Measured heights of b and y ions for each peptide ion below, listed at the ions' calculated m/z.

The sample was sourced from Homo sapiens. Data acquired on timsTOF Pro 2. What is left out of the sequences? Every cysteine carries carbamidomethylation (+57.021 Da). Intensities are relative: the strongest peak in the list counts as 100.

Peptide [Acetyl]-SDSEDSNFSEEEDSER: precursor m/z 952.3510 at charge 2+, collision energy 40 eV
pic 391.19 / 38 y(3)
pic 506.22 / 100 y(4)
pic 635.26 / 88 y(5)
pic 764.31 / 87 y(6)
pic 1443.55 / 30 y(12)

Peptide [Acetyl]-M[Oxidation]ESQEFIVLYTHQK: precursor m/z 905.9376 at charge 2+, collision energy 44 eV
pic 406.13 / 75 b(3)
pic 412.23 / 63 y(3)
pic 513.28 / 79 y(4)
pic 534.19 / 69 b(4)
pic 663.23 / 36 b(5)
pic 676.34 / 66 y(5)
pic 789.43 / 49 y(6)
pic 810.30 / 91 b(6)
pic 888.49 / 63 y(7)
pic 923.38 / 100 b(7)
pic 1001.58 / 43 y(8)
pic 1022.45 / 56 b(8)
pic 1135.53 / 19 b(9)
pic 1148.65 / 58 y(9)
pic 1277.69 / 33 y(10)
pic 1405.75 / 27 y(11)
pic 1621.82 / 49 y(13)

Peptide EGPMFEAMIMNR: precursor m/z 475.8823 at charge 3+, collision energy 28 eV
pic 267.15 / 58 y(4)++
pic 284.12 / 47 b(3)
pic 289.16 / 21 y(2)
pic 415.16 / 33 b(4)
pic 420.20 / 96 y(3)
pic 533.29 / 100 y(4)
pic 562.23 / 35 b(5)
pic 664.33 / 29 y(5)
pic 691.28 / 46 b(6)
pic 735.36 / 37 y(6)
pic 762.31 / 14 b(7)
pic 864.41 / 23 y(7)
pic 893.35 / 26 b(8)

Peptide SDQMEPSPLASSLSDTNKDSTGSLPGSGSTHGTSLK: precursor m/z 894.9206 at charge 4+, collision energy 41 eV
pic 331.12 / 73 b(3)
pic 448.28 / 64 y(4)
pic 462.17 / 37 b(4)
pic 564.79 / 63 y(12)++
pic 591.21 / 100 b(5)
pic 621.33 / 56 y(13)++
pic 642.36 / 10 y(6)
pic 743.40 / 8 y(7)
pic 974.49 / 54 y(10)
pic 1016.50 / 54 y(21)++
pic 1031.51 / 37 y(11)
pic 1056.47 / 40 b(10)
pic 1128.56 / 29 y(12)
pic 1217.59 / 39 y(25)++
pic 1261.10 / 26 y(26)++
pic 1296.62 / 48 y(27)++
pic 1445.21 / 57 y(30)++

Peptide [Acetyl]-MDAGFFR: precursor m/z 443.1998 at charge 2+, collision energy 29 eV
pic 289.09 / 32 b(2)
pic 360.12 / 34 b(3)
pic 469.26 / 35 y(3)
pic 526.28 / 100 y(4)
pic 597.31 / 48 y(5)
pic 712.34 / 77 y(6)

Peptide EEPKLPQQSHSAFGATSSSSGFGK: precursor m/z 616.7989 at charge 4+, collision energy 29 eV
pic 204.13 / 37 y(2)
pic 259.09 / 55 b(2)
pic 408.22 / 74 y(4)
pic 484.24 / 50 b(4)
pic 495.26 / 46 y(5)
pic 582.29 / 62 y(6)
pic 597.32 / 37 b(5)
pic 631.31 / 4 b(11)++
pic 666.83 / 68 b(12)++
pic 669.32 / 100 y(7)
pic 756.35 / 70 y(8)
pic 768.88 / 95 b(14)++
pic 804.39 / 51 b(15)++
pic 854.92 / 27 b(16)++
pic 857.40 / 47 y(9)
pic 928.44 / 39 y(10)
pic 950.49 / 34 b(8)
pic 985.47 / 52 b(19)++

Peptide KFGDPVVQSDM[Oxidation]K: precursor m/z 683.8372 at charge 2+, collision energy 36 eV
pic 294.15 / 66 y(2)
pic 409.18 / 73 y(3)
pic 448.22 / 100 b(4)
pic 644.34 / 21 b(6)
pic 822.40 / 45 y(7)
pic 871.47 / 62 b(8)
pic 919.46 / 49 y(8)
pic 958.50 / 53 b(9)
pic 1073.53 / 71 b(10)
pic 1091.50 / 42 y(10)